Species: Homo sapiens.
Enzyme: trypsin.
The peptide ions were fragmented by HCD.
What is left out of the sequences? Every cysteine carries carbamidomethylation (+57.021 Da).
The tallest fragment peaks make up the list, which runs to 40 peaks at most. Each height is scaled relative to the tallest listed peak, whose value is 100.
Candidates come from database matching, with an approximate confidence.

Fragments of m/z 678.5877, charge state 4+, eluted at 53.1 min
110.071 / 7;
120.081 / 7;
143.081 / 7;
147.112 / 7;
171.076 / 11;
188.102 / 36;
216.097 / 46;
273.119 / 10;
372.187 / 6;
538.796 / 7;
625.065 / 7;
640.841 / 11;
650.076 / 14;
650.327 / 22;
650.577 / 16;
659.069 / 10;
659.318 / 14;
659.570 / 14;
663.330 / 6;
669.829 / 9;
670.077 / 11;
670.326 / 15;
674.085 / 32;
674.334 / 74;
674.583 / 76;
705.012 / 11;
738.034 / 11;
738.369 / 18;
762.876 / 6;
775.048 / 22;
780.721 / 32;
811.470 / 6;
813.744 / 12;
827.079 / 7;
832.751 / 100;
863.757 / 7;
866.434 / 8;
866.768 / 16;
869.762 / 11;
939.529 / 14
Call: NTGVQVTHNHVEDGFHGAFSFLGLK
Match confidence: near certain
Also possible: n/a
Calculated mass: 2710.3252 Da | Explained intensity: 80% | Bonds covered: 12 of 24 | Observed mass: 2710.322 Da | Residues whose order the peaks leave open: T7-V11, E12-D13, G14-F15, G17-A18, F19-L24
Matched peaks: {"147.112": "y1+", "811.470": "y7+", "939.529": "y9+", "538.796": "y10++", "640.841": "y12++", "762.876": "y14++", "705.012": "y19+++", "738.034": "y20+++", "780.721": "y21+++", "813.744": "y22+++", "832.751": "y23+++", "866.434": "y24+++", "650.076": "y24++++", "216.097": "b2+", "273.119": "b3+", "372.187": "b4+", "188.102": "a2+", "674.085": "precursor-H2O++++", "674.334": "precursor-NH3++++", "110.071": "immonium H", "120.081": "immonium F", "650.327": "y24++++ isotope", "650.577": "y24++++ 2nd isotope", "674.583": "precursor-NH3++++ isotope", "738.369": "y20+++ isotope", "866.768": "y24+++ isotope"}